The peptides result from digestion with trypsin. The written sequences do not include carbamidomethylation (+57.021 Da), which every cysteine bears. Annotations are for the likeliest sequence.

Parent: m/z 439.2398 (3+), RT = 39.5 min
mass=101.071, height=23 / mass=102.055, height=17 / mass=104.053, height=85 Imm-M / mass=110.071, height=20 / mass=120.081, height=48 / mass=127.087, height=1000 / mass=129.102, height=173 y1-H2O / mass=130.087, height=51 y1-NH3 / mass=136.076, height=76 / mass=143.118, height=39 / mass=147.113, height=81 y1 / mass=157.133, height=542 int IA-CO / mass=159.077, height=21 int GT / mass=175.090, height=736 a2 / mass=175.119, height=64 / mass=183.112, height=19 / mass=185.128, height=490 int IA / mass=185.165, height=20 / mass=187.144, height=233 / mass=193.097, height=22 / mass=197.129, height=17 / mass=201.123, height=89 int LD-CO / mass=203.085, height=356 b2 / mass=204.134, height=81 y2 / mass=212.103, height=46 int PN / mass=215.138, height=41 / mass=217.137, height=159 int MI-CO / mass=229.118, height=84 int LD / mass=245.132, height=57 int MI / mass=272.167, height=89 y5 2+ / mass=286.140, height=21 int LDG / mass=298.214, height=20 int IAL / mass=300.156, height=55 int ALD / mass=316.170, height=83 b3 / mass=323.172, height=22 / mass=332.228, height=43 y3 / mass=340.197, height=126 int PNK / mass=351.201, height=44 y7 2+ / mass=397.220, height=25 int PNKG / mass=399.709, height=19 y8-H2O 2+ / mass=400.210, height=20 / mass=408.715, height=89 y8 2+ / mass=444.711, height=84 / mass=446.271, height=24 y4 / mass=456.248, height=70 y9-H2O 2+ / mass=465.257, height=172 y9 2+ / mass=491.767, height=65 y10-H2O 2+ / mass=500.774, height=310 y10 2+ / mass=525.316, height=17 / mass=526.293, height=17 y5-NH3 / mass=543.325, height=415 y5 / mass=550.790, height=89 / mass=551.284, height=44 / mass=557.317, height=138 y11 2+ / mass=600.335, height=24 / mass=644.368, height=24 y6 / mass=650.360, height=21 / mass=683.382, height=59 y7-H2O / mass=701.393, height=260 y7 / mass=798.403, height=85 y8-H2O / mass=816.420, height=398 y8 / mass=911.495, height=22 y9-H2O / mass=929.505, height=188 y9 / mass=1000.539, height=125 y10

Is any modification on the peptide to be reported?
No, there is none to report.

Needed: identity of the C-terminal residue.
That is lysine (K).

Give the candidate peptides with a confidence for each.
AMIALDGTPNKGK
Posterior probability: 99%
Not ruled out: none

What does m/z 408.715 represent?
Peak at m/z 408.715, assigned y8 2+: the last 8 residues (DGTPNKGK), charge 2+.